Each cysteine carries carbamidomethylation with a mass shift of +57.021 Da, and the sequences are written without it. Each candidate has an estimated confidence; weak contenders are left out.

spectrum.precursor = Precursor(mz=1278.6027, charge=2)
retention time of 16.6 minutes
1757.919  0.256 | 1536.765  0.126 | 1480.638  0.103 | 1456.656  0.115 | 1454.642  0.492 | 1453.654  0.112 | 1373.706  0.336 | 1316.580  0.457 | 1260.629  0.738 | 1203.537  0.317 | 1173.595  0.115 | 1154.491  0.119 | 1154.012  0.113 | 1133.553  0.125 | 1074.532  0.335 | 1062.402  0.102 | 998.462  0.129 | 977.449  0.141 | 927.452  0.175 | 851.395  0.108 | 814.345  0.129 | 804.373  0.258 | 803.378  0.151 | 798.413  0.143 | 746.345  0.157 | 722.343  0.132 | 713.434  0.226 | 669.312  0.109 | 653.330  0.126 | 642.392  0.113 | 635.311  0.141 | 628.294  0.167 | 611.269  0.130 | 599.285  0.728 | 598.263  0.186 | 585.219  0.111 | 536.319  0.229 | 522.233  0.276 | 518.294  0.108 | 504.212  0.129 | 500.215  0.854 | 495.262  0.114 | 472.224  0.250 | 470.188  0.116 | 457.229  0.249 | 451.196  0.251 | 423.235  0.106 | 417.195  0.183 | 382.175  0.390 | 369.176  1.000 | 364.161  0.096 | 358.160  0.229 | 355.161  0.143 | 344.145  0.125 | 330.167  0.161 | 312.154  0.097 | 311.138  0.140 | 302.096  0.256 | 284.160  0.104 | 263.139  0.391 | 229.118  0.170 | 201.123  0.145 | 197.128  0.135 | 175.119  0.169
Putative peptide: STIDLTCNDYISVFEFDIFTR [very high]
Calculated mass: 2555.1890 Da; Explained intensity: 20%; Bonds covered: 11 of 20; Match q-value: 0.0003; Precursor neutral mass: 2555.191 Da
Assigned peaks:
1757.919  0.256 unknown | 1536.765  0.126 y12 | 1480.638  0.103 unknown | 1456.656  0.115 unknown | 1454.642  0.492 unknown | 1453.654  0.112 unknown | 1373.706  0.336 y11 | 1316.580  0.457 unknown | 1260.629  0.738 y10 | 1203.537  0.317 unknown | 1173.595  0.115 y9 | 1154.491  0.119 unknown | 1154.012  0.113 unknown | 1133.553  0.125 unknown | 1074.532  0.335 y8 | 1062.402  0.102 unknown | 998.462  0.129 unknown | 977.449  0.141 unknown | 927.452  0.175 y7 | 851.395  0.108 unknown | 814.345  0.129 unknown | 804.373  0.258 unknown | 803.378  0.151 unknown | 798.413  0.143 y6 | 746.345  0.157 unknown | 722.343  0.132 unknown | 713.434  0.226 unknown | 669.312  0.109 unknown | 653.330  0.126 unknown | 642.392  0.113 unknown | 635.311  0.141 unknown | 628.294  0.167 unknown | 611.269  0.130 unknown | 599.285  0.728 unknown | 598.263  0.186 unknown | 585.219  0.111 unknown | 536.319  0.229 y4 | 522.233  0.276 unknown | 518.294  0.108 unknown | 504.212  0.129 unknown | 500.215  0.854 unknown | 495.262  0.114 unknown | 472.224  0.250 unknown | 470.188  0.116 unknown | 457.229  0.249 unknown | 451.196  0.251 unknown | 423.235  0.106 y3 | 417.195  0.183 b4 | 382.175  0.390 unknown | 369.176  1.000 unknown | 364.161  0.096 unknown | 358.160  0.229 unknown | 355.161  0.143 unknown | 344.145  0.125 unknown | 330.167  0.161 unknown | 312.154  0.097 unknown | 311.138  0.140 unknown | 302.096  0.256 unknown | 284.160  0.104 b3-H2O | 263.139  0.391 unknown | 229.118  0.170 unknown | 201.123  0.145 unknown | 197.128  0.135 unknown | 175.119  0.169 y1

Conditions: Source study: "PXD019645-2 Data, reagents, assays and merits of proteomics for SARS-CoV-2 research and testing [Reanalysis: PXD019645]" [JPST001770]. Digestion enzyme: trypsin. MS instrument: Orbitrap Fusion Lumos.